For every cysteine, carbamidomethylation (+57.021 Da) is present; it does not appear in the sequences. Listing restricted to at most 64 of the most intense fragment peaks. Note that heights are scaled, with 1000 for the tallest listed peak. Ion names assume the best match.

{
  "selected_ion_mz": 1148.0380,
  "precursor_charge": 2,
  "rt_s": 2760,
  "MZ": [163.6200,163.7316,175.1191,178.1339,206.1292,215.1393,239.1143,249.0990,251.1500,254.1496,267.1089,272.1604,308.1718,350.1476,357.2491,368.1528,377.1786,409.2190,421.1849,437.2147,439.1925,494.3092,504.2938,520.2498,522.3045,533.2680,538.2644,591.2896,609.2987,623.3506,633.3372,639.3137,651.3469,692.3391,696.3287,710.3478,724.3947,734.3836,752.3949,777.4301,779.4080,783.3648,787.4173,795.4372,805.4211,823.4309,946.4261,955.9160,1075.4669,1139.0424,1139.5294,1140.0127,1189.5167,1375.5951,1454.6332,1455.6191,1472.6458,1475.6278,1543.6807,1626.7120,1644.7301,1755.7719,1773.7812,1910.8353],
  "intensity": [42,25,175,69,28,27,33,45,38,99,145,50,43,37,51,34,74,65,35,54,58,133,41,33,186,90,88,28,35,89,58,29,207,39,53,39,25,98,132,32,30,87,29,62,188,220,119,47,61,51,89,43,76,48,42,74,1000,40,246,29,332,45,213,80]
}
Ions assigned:
y1 175.1191
b2 215.1393
internal HE-CO 239.1143
internal HE-H2O 249.0990
internal LH 251.1500
b3-H2O 254.1496
internal HE 267.1089
b3 272.1604
internal GLH 308.1718
y3 377.1786
internal TGLH 409.2190
internal GLHE 437.2147
internal HETA 439.1925
a5 494.3092
b5-H2O 504.2938
b5 522.3045
y5 533.2680
a6 623.3506
b6-H2O 633.3372
b6 651.3469
y6 696.3287
a7 724.3947
b7-H2O 734.3836
b7 752.3949
y7 783.3648
a8 795.4372
b8-H2O 805.4211
b8 823.4309
y8 946.4261
y16^2+ 955.9160
y9 1075.4669
parent-H2O^2+ 1139.0424
parent-NH3^2+ 1139.5294
y10 1189.5167
y11 1375.5951
y12-H2O 1454.6332
y12-NH3 1455.6191
y12 1472.6458
y13 1543.6807
y14-H2O 1626.7120
y14 1644.7301
y15-H2O 1755.7719
y15 1773.7812
y16 1910.8353
Candidates: {"LTGLHETAPWNEYSYGVSDR": 0.99}
Explained intensity: 87%
Source protein: Glutamine synthetase (OGH68_09730, A0ABY6I683)
Residues whose order the peaks leave open: L1-T2, G16-V17, S18-D19

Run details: Species: Streptomyces peucetius subsp. caesius. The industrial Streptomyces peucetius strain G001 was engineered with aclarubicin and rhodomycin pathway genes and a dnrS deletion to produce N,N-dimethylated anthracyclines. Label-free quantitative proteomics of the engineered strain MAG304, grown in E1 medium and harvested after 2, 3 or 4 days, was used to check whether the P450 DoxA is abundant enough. For digestion, trypsin was used. Instrument used: Q Exactive HF. Fragmentation used: HCD.